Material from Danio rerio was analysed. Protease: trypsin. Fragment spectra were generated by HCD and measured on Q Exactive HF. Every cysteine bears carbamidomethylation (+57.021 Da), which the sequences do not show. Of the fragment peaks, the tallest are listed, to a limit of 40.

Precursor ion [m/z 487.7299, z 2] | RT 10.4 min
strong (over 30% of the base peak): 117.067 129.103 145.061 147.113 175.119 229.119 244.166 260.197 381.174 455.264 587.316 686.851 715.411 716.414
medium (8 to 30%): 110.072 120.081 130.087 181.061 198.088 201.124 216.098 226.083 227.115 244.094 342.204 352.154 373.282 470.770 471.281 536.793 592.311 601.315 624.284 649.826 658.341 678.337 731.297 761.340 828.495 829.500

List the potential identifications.
GGVHGCYPK
Match confidence: very high

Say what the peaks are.
147.11	y1
244.17	y2
624.28	y5
761.34	y6
381.17	y6^2
731.30	b7
129.10	y1-18
130.09	y1-17
110.07	imm. H

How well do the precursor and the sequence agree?
The mass error is +1.3 ppm, as the calculated m/z is 487.7293.

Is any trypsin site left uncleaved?
No.